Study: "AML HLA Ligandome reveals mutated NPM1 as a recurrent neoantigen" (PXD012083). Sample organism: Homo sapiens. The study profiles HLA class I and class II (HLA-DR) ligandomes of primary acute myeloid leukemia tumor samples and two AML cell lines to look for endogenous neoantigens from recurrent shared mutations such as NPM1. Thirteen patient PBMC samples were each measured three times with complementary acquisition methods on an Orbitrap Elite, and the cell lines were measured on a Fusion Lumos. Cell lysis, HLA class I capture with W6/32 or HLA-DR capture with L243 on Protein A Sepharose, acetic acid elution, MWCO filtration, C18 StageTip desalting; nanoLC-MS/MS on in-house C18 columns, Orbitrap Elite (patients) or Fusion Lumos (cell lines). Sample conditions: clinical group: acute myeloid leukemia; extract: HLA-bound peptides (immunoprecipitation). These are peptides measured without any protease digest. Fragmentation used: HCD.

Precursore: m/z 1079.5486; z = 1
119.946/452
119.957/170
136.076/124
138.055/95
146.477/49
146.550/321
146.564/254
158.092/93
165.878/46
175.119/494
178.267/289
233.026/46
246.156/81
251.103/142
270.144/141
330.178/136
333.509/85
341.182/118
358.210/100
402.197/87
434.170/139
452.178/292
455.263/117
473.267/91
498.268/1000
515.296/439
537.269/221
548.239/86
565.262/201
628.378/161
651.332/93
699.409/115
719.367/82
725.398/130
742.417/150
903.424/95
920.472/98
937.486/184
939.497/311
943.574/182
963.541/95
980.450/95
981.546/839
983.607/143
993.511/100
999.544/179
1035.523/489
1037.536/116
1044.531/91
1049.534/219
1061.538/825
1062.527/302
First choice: YSSNIPATAR [very strong]
Formula: C46H74N14O16
Theoretical neutral mass: 1078.5407 Da
Error: +0.6 ppm
Intensity explained: 45%
Protein's organism: Homo sapiens
Observed mass: 1078.541 Da
Order taken from the database: Y1-S2, P6-T8
Marked peaks: imm(Y) = 136.076, y1 = 175.119, y2 = 246.156, b2 = 251.103, int(PAT) = 270.144, int(PATA) = 341.182, int(SSNI) = 402.197, b4 = 452.178, y5-NH3 = 498.268, y5 = 515.296, a5 = 537.269, b5-NH3 = 548.239, b5 = 565.262, y6 = 628.378, y7-NH3 = 725.398, y7 = 742.417, prec-H2O = 1061.538, prec-NH3 = 1062.527